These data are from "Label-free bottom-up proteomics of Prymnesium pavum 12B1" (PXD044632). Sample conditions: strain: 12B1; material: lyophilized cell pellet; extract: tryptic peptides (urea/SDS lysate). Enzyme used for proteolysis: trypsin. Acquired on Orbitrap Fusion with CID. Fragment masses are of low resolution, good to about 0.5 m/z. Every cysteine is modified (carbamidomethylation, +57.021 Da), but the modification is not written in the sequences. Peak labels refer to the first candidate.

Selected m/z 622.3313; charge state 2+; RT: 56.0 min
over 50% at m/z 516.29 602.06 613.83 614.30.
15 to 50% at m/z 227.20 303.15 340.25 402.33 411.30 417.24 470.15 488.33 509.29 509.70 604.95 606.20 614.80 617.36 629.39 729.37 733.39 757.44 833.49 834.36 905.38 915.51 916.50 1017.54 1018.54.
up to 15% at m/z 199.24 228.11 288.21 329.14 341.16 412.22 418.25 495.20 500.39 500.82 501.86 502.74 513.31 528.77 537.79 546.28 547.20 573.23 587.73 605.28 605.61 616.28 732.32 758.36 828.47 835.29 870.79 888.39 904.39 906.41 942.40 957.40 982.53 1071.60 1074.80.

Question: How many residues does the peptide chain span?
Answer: It contains 12 residues.

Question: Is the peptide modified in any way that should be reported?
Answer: No, none to report.

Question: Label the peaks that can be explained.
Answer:
417.24	y4
546.28	y5 +E
617.36	y6 +A
732.32	y7 +D
833.49	y8 +T
904.39	y9 +A
1017.54	y10 +L
509.70	y10^2+
227.20	b2 +LL
340.25	b3 +L
411.30	b4 +A
199.24	a2
613.83	p-H2O^2+
614.30	p-NH3^2+

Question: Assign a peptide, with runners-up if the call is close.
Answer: LLLATDAEGNAR
Probability: 99%

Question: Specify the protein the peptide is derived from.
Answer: RRM domain-containing protein (AB1Y20_001944, A0AB34JA90), residues 4 to 15 (shared; other genes: 3).

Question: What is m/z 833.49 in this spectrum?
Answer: Assignment for m/z 833.49: y8, i.e. the last 8 residues (TDAEGNAR), charge 1+.

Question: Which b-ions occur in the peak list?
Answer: b2, b3 and b4.

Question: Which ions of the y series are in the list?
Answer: y4, y5, y6, y7, y8, y9 and y10.